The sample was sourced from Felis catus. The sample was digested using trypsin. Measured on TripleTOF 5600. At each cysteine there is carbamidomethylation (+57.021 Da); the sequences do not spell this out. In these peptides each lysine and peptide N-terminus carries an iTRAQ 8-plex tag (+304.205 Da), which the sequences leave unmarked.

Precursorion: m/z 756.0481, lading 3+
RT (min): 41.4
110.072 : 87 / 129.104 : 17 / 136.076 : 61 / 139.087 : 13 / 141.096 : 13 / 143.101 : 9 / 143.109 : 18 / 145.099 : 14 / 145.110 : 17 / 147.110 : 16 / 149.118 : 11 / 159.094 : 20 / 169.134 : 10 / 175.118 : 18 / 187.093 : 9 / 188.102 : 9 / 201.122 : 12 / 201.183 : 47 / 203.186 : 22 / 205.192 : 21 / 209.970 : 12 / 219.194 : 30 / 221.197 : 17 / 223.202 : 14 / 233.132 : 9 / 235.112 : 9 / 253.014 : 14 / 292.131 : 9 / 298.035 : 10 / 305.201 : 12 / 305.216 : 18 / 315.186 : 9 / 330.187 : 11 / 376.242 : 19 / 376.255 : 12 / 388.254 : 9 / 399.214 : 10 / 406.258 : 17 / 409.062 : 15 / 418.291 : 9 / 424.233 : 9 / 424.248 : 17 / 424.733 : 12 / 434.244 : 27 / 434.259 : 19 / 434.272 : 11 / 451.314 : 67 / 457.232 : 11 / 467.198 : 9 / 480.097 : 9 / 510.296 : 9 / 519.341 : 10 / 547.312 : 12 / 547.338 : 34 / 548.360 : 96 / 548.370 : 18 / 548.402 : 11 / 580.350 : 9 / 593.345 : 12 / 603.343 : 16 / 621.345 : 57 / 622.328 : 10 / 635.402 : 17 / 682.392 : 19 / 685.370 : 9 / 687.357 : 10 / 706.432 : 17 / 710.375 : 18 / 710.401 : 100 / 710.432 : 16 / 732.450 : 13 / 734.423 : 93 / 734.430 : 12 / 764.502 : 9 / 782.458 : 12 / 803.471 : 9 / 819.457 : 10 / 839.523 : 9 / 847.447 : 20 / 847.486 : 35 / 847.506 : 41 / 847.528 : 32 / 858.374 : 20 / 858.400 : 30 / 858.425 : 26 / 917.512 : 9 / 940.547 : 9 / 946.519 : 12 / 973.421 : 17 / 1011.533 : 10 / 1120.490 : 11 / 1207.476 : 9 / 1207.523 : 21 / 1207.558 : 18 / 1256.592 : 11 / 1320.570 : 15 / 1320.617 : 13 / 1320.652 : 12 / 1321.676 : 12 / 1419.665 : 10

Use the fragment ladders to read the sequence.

The precursor at m/z 756.0481, charge 3+, has a neutral mass of 2265.122 Da.

y fragments, read from the C-terminus, starting with one water and one proton (19.018):
y1 175.118: +156.100 = R
y(n) 858.400: +683.282 = residues left unassigned
y(n) 973.421: +115.021 = D
y(n) 1120.490: +147.069 = F
y(n) 1207.523: +87.033 = S
y(n) 1320.617: +113.094 = L/I
Subtracting the last y ion from MH+: 945.51 = residues left unassigned

b series | from N-terminus | start H+ (1.007):
b1 434.259: +433.252 = E with the terminal +304.21
b2 547.338: +113.079 = L/I
b3 710.401: +163.063 = Y
b4 847.447: +137.046 = H
b5 946.519: +99.072 = V

Partial sequence: ELYHVLSFD[683.282 Da]R. L is written for L/I.

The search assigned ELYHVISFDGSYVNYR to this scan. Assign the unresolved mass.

The gap of 683.282 is GSYVNY, calculated 683.291.
The whole peptide comes to 2265.137 Da, against 2265.122 measured.

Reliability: 99%
Assignments:
110.072,imm(H)
136.076,imm(Y)
175.118,y1
406.258,a1
424.233,b4^2
434.259,b1
519.341,a2
547.338,b2
682.392,a3
710.401,b3
819.457,a4
847.447,b4
858.400,y7
858.425,b12^2
946.519,b5
973.421,y8
1120.490,y9
1207.523,y10
1320.617,y11
1419.665,y12